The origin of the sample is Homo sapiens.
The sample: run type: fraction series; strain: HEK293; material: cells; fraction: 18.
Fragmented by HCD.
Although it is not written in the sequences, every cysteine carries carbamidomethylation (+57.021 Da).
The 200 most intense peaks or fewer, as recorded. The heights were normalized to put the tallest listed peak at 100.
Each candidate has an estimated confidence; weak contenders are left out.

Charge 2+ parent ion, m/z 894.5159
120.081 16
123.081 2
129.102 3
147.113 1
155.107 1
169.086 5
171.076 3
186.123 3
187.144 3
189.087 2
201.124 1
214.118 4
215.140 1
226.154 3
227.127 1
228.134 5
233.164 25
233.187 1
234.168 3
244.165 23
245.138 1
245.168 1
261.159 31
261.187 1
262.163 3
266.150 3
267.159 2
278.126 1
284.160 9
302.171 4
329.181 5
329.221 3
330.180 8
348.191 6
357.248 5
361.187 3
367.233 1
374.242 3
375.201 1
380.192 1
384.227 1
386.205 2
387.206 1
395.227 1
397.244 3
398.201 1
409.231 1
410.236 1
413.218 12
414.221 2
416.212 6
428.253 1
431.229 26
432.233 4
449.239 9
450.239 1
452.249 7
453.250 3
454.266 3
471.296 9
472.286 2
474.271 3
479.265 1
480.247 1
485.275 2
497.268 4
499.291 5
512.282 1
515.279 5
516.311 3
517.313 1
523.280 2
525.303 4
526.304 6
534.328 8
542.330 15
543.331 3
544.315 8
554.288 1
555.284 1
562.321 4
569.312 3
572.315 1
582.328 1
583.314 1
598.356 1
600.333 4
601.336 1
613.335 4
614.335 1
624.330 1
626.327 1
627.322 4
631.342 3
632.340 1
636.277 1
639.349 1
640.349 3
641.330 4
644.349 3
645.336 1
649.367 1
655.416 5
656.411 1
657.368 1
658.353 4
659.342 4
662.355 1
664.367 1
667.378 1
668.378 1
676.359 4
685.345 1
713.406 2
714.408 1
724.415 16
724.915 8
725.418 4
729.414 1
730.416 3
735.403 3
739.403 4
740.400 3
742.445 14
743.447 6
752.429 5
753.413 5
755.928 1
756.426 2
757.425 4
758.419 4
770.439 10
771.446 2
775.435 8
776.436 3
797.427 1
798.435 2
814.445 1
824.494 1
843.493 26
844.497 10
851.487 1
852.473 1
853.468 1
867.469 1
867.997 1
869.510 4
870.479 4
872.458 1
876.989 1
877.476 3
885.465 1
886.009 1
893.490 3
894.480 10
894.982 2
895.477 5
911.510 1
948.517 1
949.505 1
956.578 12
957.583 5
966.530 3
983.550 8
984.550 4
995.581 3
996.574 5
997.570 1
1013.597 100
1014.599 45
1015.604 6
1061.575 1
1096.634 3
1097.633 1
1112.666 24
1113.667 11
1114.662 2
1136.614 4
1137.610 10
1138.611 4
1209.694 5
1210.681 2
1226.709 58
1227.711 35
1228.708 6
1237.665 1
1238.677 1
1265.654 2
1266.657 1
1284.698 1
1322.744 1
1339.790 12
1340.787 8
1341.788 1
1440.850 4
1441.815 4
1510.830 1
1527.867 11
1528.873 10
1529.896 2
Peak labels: 120.081 Imm-F, 129.102 y1-H2O, 147.113 y1, 171.076 internal ST-H2O, 186.123 internal NV-CO, 187.144 internal TI-CO, 189.087 internal ST, 201.124 internal LS, 214.118 internal NV, 215.140 internal TI, 226.154 y2-H2O, 228.134 internal IN, 233.164 a2, 234.168 a2 13C, 244.165 y2, 245.168 y2 13C, 261.159 b2, 262.163 b2 13C, 284.160 internal LST-H2O, 302.171 internal LST, 329.181 internal TIN, 330.180 b3-H2O, 348.191 b3, 357.248 y3, 384.227 internal INVG, 386.205 internal SIAN, 387.206 internal SIAN 13C, 416.212 internal STIN, 428.253 internal TINV, 431.229 b4-H2O, 432.233 b4-H2O 13C, 449.239 b4, 450.239 b4 13C, 454.266 y4-NH3, 471.296 y4, 525.303 y5-NH3, 534.328 a5, 542.330 y5, 543.331 y5 13C, 544.315 b5-H2O, 562.321 b5, 655.416 y6, 658.353 b6-H2O, 659.342 b6-NH3, 676.359 b6, 742.445 y7, 743.447 y7 13C, 755.928 y15-NH3²⁺, 757.425 b7-H2O, 775.435 b7, 776.436 b7 13C, 814.445 b8-H2O, 843.493 y8, 844.497 y8 13C, 886.009 precursor-NH3²⁺, 956.578 y9, 957.583 y9 13C, 995.581 y10-H2O, 996.574 y10-NH3, 997.570 y10-NH3 13C, 1013.597 y10, 1014.599 y10 13C, 1015.604 y10 13C2, 1112.666 y11, 1113.667 y11 13C, 1114.662 y11 13C2, 1226.709 y12, 1227.711 y12 13C, 1228.708 y12 13C2, 1339.790 y13, 1340.787 y13 13C, 1341.788 y13 13C2, 1440.850 y14, 1527.867 y15, 1528.873 y15 13C
Peptide call: FLSTINVGLTSIANLPK [almost certain, 99%]
PTMs: none
Chemical formula: C82H138N20O24
Calculated monoisotopic mass: 1787.0193 Da
Precursor error: -1.1 ppm
Backbone bonds with an ion: 15 of 16
Observed mass: 1787.017 Da
Residues whose order the peaks leave open: F1-L2